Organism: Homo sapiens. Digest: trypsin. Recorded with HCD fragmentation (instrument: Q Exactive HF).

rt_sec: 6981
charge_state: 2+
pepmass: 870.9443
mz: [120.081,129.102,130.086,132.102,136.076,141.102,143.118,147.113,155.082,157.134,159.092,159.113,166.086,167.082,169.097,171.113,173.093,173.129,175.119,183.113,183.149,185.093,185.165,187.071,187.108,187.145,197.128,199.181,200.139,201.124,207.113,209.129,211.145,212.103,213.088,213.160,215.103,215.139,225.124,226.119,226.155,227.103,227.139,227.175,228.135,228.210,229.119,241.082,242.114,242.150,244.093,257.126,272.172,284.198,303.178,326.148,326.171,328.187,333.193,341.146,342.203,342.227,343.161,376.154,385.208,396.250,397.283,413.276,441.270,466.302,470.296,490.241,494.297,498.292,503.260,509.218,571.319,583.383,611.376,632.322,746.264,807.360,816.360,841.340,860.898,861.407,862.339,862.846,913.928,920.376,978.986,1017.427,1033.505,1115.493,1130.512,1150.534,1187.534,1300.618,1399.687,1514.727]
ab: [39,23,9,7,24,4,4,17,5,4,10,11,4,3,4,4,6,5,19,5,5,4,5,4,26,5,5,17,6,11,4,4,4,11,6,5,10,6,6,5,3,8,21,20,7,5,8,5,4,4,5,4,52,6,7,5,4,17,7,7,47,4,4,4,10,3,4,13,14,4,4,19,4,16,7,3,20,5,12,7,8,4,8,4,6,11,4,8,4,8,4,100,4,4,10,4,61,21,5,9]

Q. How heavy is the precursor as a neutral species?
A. Result 1739.874 Da; calc: (m/z − 1.00728) × 2.

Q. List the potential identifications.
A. {"ILDVIGLPGEEDW(diox)PR": 0.90}

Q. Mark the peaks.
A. 143.12: int IG-CO, 155.08: int PG, 159.09: W immonium, 171.11: int IG, 175.12: y1, 183.15: int LP-CO, 185.17: int VI-CO, 187.07: int GE, 187.11: int DV-CO, 199.18: a2, 201.12: int LD-CO, 211.15: int LP, 213.16: int VI, 215.10: int DV, 227.18: b2, 229.12: int LD, 272.17: y2, 284.20: int IGL, 328.19: int LDV, 342.20: b3, 385.21: int DVIG, 413.28: a4, 441.27: b4, 490.24: y3, 509.22: y8^2, 583.38: a6, 611.38: b6, 746.26: int PGEEDW(diox), 920.38: y7, 1017.43: y8, 1130.51: y9, 1187.53: y10, 1300.62: y11, 1399.69: y12, 1514.73: y13

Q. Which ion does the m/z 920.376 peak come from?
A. At m/z 920.376: y7, corresponding to the last 7 residues (GEEDWPR), charge 1+.

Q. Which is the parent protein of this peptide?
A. Cyclin-dependent kinase 6 (CDK6, Q00534), residues 231 to 245.